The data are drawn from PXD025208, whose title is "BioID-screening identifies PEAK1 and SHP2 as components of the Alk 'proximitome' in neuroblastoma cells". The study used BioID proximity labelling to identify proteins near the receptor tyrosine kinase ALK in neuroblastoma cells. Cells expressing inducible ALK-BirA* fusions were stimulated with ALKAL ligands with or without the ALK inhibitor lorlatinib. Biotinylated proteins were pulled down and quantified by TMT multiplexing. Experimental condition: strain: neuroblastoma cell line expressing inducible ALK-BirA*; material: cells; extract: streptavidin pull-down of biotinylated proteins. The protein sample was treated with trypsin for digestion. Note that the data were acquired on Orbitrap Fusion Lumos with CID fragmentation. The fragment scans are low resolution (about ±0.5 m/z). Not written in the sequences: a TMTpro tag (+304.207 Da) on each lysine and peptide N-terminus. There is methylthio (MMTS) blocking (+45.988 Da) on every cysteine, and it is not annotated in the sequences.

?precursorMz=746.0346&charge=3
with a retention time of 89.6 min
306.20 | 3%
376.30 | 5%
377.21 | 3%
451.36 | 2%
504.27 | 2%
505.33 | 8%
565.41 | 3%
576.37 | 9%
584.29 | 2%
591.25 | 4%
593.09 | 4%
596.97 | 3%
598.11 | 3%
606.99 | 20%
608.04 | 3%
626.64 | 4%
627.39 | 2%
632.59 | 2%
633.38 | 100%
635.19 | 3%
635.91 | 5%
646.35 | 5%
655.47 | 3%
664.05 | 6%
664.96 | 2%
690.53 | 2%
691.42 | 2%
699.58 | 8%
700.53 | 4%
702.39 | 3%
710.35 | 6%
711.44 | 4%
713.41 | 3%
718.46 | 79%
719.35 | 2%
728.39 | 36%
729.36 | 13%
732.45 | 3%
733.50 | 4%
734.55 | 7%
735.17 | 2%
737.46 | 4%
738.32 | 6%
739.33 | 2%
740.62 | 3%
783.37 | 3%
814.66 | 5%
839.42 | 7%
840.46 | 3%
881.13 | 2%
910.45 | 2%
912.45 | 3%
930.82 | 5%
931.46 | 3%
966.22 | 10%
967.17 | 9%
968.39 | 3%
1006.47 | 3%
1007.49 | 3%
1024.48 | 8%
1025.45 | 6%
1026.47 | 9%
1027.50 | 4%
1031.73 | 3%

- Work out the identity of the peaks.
  306.20: y2; 591.25: y5; 738.32: y6; 839.42: y7; 910.45: y8; 1024.48: y10; 565.41: b2; 783.37: b4; 912.45: b5; 1026.47: b6; 606.99: b7^2; 966.22: b15^2; 718.46: y13-H2O^2; 739.33: y6 M+1; 840.46: y7 M+1; 1025.45: y10 M+1; 1027.50: b6 M+1

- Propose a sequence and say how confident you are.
  LFSMENWGGATFDVAMR
Estimated confidence: 0.99
Other possibilities: none close

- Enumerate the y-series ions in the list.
  y2, y5, y6, y7, y8 and y10.

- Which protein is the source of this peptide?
  Pyruvate carboxylase, mitochondrial (PC, P11498), residues 601 to 617.

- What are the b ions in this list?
  b2, b4, b5, b6, b7 and b15.